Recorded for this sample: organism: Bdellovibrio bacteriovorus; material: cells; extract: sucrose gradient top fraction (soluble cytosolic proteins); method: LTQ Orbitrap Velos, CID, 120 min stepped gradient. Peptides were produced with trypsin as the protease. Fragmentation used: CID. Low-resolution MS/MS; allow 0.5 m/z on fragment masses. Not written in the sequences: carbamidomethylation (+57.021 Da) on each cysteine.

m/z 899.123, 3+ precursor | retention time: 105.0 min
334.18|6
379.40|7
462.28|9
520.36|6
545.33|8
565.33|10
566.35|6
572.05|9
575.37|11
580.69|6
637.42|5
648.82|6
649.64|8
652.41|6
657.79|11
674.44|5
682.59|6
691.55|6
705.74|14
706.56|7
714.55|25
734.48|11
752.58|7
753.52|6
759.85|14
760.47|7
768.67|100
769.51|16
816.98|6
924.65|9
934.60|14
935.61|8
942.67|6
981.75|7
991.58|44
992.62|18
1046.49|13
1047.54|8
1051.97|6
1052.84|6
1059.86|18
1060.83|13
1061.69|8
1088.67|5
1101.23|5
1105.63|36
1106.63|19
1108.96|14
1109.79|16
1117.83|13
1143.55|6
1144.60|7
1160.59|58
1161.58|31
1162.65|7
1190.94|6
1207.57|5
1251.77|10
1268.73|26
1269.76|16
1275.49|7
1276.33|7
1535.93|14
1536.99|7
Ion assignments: 462.28 (y4), 575.37 (y5), 674.44 (y6), 934.60 (y8), 991.58 (y9), 1105.63 (y10), 1268.73 (y11), 691.55 (y12^2+), 1535.93 (y14), 768.67 (y14^2+), 924.65 (y17^2+), 981.75 (y18^2+), 1059.86 (y19^2+), 1190.94 (y21^2+), 734.48 (b6), 1046.49 (b9), 1160.59 (b10), 657.79 (b12^2+), 714.55 (b13^2+), 1117.83 (b20^2+), 1088.67 (y10-NH3), 682.59 (y12-H2O^2+), 1143.55 (b10-NH3), 648.82 (b12-H2O^2+), 935.61 (y8 iso1), 992.62 (y9 iso1), 1047.54 (b9 iso1), 1106.63 (y10 iso1), 1161.58 (b10 iso1), 1269.76 (y11 iso1), 1536.99 (y14 iso1)
Candidate sequences:
* NSNYVRNPTNPGLYNGPYVISEVK (confidence 99%)
Mods: none
Elemental formula: C120H183N33O38
Calculated mass: 2694.3402 Da
Matched intensity: 68%
Bonds covered: 14 of 23
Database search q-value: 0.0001
Protein match: ABC transporter substrate-binding protein (B9G79_08215, A0A1Z3N7X4)
Protein positions: 199-222
Observed mass: 2694.347 Da
Stretches of unproven order: N1-N3, Y4-V5, P8-T9, P11-G12, P17-Y18, S21-K24